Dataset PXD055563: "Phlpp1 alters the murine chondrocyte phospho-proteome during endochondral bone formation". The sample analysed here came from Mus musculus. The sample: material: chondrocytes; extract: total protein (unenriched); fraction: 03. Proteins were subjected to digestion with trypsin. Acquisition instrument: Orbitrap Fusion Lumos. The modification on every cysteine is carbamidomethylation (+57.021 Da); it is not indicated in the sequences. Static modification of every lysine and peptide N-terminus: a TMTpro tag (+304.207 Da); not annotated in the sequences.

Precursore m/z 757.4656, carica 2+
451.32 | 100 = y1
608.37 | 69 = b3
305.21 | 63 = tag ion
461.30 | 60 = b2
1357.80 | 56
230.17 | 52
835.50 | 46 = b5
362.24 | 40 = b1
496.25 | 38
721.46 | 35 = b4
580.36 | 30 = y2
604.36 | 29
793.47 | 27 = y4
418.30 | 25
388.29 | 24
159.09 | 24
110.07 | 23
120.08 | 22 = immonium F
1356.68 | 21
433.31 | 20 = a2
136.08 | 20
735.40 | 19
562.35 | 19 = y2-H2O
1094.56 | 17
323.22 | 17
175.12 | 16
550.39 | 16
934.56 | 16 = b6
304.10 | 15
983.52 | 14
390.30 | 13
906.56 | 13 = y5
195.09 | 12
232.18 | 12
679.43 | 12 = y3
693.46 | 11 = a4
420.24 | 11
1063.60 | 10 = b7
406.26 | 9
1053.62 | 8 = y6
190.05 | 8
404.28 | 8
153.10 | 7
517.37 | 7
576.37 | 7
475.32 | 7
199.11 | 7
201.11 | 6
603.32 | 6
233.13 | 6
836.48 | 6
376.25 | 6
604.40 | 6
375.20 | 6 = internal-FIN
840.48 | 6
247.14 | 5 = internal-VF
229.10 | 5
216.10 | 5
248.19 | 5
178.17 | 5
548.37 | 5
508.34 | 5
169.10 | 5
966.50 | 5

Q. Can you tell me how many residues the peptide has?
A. Its length is 8 residues.

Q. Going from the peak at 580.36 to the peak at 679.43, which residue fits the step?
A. The peaks are 99.07 apart, matching valine (V) with residue mass 99.07.

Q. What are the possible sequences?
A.
  GVFINVEK 0.99

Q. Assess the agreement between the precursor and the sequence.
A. The calculated m/z equals 757.4653; accordingly, the error equals +0.4 ppm.